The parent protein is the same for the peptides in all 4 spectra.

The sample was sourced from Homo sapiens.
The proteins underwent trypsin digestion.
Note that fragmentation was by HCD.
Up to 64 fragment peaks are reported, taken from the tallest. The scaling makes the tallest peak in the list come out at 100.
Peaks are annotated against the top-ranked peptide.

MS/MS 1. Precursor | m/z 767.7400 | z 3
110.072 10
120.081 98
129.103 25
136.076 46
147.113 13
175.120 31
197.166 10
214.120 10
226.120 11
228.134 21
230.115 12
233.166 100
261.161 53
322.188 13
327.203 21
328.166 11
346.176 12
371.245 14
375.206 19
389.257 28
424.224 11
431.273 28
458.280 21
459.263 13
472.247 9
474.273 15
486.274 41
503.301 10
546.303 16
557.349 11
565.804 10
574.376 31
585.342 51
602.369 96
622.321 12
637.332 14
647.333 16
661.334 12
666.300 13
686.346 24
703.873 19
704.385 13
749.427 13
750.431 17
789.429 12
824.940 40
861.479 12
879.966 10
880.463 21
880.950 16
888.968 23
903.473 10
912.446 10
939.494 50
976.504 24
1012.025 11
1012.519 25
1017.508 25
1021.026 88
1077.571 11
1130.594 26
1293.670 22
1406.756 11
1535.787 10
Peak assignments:
mz,ion
175.12,y1 +R
431.27,y3 +QK
546.30,y4 +D
661.33,y5 +D
789.43,y6 +K
903.47,y7 +N
1017.51,y8 +N
1130.59,y9 +L
565.80,y9(2+)
1293.67,y10 +Y
647.33,y10(2+)
1406.76,y11 +L
703.87,y11(2+)
1535.79,y12 +E
824.94,y13(2+) +L
888.97,y14(2+) +Q
939.49,y15(2+) +T
1021.03,y16(2+) +Y
1077.57,y17(2+) +L
261.16,b2 +FL
424.22,b3 +Y
879.97,y14-H2O(2+)
880.46,y14-NH3(2+)
1012.03,y16-H2O(2+)
1012.52,y16-NH3(2+)
233.17,a2
228.13,internal-LN
230.12,internal-TQ
120.08,imm(F)
136.08,imm(Y)
Ranked matches:
#1 FLYTQLELYLNNKDDQKR (0.99)

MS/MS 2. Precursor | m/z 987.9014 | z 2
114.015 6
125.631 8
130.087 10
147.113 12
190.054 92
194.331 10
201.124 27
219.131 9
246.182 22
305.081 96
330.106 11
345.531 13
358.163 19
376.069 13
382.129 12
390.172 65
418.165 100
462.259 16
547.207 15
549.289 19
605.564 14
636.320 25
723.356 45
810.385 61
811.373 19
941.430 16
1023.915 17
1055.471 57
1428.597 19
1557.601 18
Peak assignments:
mz,ion
147.11,y1 +K
246.18,y2 +V
462.26,y4 +TD
549.29,y5 +S
636.32,y6 +S
723.36,y7 +S
810.39,y8 +S
941.43,y9 +M
1055.47,y10 +N
1428.60,y13 +DEE
190.05,b1 +[Acetyl]-M[Oxidation]
305.08,b2 +D
418.17,b3 +I
547.21,b4 +E
130.09,y1-NH3
390.17,a3
358.16,internal-DIE
Ranked matches:
#1 [Acetyl]-M[Oxidation]DIEDEENMSSSSTDVK (0.99)

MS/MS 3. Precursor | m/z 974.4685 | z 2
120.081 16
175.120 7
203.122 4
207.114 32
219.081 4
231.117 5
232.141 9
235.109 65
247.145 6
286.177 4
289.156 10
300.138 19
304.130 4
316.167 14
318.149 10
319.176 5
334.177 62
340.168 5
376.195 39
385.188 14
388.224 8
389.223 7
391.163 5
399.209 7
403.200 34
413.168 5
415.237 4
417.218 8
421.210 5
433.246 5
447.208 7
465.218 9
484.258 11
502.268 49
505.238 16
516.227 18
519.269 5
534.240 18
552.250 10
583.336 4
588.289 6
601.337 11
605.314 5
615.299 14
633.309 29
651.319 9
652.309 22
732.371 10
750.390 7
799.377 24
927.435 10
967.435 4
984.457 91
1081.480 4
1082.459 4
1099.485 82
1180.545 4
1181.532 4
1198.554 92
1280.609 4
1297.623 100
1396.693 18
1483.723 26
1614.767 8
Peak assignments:
mz,ion
175.12,y1 +R
232.14,y2 +G
319.18,y3 +S
376.20,y4 +G
505.24,y5 +E
652.31,y6 +F
799.38,y7 +F
927.44,y8 +Q
984.46,y9 +G
1099.49,y10 +D
1198.55,y11 +V
1297.62,y12 +V
1396.69,y13 +V
1483.72,y14 +S
1614.77,y15 +M
235.11,b2 +SF
334.18,b3 +V
465.22,b4 +M
552.25,b5 +S
651.32,b6 +V
750.39,b7 +V
967.44,y9-NH3
1081.48,y10-H2O
1082.46,y10-NH3
1180.55,y11-H2O
1181.53,y11-NH3
316.17,b3-H2O
447.21,b4-H2O
534.24,b5-H2O
633.31,b6-H2O
732.37,b7-H2O
207.11,a2
203.12,internal-VM-CO
219.08,internal-MS
231.12,internal-VM
247.15,internal-FV
286.18,internal-SVV
300.14,internal-VMS-H2O
318.15,internal-VMS
417.22,internal-VMSV
120.08,imm(F)
Ranked matches:
#1 SFVMSVVVDGQFFEGSGR (0.99)

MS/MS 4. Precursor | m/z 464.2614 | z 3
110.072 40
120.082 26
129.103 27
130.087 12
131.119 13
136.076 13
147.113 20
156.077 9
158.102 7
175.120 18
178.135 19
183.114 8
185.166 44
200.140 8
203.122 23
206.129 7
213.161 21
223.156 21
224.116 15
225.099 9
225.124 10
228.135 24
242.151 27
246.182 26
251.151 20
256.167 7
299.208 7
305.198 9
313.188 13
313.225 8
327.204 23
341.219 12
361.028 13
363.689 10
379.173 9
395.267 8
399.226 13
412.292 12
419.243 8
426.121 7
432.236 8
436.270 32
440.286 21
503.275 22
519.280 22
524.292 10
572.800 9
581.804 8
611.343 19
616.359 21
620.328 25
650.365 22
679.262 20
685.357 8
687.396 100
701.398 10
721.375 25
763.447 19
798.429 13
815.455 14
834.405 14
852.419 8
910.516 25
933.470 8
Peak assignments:
mz,ion
147.11,y1 +K
246.18,y2 +V
519.28,y5 +GTD
620.33,y6 +T
721.38,y7 +T
852.42,y8 +M
213.16,b2 +VL
341.22,b4 +AG
440.29,b5 +V
129.10,y1-H2O
130.09,y1-NH3
834.41,y8-H2O
933.47,y9-H2O
185.17,a2
313.23,a4
412.29,a5
228.14,internal-AGV
242.15,internal-LAG
256.17,internal-GVV
327.20,internal-AGVV
Ranked matches:
#1 VLAGVVMTTGTDVK (0.99)

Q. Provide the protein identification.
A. Double-stranded RNA-specific editase 1 (ADARB1, P78563).

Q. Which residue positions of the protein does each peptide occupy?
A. MDIEDEENMSSSSTDVK (1-17), SFVMSVVVDGQFFEGSGR (262-279), VLAGVVMTTGTDVK (351-364), FLYTQLELYLNNKDDQKR (406-423).

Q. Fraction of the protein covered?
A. 67 of 741 residues; coverage 9%.